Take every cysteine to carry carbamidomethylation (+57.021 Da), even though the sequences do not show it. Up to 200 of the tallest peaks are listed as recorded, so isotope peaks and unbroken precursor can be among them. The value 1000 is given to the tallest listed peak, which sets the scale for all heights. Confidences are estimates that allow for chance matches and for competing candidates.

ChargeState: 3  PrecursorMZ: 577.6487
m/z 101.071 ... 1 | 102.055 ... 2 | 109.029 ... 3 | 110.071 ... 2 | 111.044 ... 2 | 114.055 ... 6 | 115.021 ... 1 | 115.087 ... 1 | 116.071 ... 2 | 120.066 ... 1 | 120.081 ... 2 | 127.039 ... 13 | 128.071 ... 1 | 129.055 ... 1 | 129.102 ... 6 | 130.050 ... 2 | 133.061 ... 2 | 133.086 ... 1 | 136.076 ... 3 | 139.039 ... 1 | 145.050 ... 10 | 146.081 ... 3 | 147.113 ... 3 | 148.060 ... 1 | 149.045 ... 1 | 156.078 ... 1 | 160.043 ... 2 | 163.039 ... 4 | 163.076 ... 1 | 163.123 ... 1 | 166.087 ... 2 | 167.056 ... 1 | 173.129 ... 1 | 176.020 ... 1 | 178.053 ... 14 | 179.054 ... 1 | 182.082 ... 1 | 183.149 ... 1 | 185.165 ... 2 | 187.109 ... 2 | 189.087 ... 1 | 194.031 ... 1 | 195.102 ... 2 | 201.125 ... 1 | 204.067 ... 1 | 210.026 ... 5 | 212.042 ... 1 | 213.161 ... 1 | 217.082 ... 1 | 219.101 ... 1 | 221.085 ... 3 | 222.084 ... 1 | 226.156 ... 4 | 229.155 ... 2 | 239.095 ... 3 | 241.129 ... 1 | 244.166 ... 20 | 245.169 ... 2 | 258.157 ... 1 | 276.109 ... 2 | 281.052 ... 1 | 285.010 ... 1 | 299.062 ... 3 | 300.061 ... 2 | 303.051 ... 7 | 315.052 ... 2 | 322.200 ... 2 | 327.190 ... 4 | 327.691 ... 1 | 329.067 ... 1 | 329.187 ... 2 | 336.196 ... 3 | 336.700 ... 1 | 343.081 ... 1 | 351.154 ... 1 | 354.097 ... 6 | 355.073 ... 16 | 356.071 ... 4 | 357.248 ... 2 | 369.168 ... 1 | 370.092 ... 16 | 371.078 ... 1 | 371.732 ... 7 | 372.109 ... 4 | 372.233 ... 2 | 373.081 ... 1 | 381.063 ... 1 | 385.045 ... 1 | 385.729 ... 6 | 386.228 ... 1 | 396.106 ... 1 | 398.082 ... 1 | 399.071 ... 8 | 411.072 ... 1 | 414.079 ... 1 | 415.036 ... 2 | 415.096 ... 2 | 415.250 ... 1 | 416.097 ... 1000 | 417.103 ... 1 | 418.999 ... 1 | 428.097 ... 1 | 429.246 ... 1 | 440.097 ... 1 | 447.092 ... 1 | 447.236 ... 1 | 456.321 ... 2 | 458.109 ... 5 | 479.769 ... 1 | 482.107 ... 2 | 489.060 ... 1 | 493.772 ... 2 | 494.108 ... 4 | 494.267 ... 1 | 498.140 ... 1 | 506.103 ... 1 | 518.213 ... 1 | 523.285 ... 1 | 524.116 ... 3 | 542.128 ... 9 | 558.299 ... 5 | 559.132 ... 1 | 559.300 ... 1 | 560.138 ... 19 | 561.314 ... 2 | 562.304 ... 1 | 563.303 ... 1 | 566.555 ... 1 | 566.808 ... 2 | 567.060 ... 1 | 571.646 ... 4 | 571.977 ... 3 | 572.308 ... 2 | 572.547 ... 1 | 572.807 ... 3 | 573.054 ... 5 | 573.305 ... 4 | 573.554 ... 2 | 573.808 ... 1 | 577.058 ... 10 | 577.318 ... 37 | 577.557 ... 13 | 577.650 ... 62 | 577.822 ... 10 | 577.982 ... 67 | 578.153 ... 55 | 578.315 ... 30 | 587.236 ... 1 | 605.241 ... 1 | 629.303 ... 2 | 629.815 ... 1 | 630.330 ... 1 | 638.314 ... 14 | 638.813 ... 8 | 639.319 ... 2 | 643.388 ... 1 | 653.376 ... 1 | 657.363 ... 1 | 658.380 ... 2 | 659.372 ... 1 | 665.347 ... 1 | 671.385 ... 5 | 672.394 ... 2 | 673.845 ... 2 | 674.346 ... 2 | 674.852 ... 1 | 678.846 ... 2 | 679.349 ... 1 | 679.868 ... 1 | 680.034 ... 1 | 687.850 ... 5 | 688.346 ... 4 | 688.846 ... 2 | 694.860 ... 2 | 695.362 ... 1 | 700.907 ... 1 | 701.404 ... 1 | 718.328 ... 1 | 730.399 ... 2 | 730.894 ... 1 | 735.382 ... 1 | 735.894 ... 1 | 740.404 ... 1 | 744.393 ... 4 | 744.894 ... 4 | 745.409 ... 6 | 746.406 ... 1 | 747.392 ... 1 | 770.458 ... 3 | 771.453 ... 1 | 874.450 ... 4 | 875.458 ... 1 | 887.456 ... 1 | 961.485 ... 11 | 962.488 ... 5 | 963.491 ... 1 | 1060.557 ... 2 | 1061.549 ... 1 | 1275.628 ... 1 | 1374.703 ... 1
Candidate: TRDGKLVSESSDVLPK
P(correct): 0.60
Next best: none in contention
Fragment matches: 102.055 = imm E; 129.102 = y1-18; 147.113 = y1; 226.156 = y2-18; 241.129 = b2-17; 244.166 = y2; 245.169 = y2 iso1; 258.157 = b2; 327.190 = b6-18^2; 327.691 = b6-18^2 iso1; 336.196 = b6^2; 336.700 = b6^2 iso1; 357.248 = y3; 385.729 = b7^2; 386.228 = b7^2 iso1; 429.246 = b8^2; 456.321 = y4; 493.772 = b9^2; 558.299 = b5; 559.300 = b5 iso1; 571.646 = precursor-18^3; 571.977 = precursor-18^3 iso1; 572.308 = precursor-18^3 iso2; 577.650 = precursor^3; 577.982 = precursor^3 iso1; 578.315 = precursor^3 iso2; 629.303 = b12-18^2; 638.314 = b12^2; 638.813 = b12^2 iso1; 639.319 = b12^2 iso2; 643.388 = a6; 653.376 = b6-18; 658.380 = y6; 671.385 = b6; 672.394 = b6 iso1; 678.846 = b13-18^2; 679.349 = b13-18^2 iso1; 679.868 = y13^2; 687.850 = b13^2; 688.346 = b13^2 iso1; 688.846 = b13^2 iso2; 735.382 = b14-18^2; 744.393 = b14^2; 744.894 = b14^2 iso1; 745.409 = y7; 746.406 = y7 iso1; 770.458 = b7; 874.450 = y8; 875.458 = y8 iso1; 961.485 = y9; 962.488 = y9 iso1; 963.491 = y9 iso2; 1060.557 = y10; 1275.628 = b12; 1374.703 = b13

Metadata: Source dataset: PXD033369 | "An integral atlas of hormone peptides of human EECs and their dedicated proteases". The biological source of the sample is Homo sapiens. No protease was used to prepare these peptides. Instrument used: Orbitrap Exploris 480.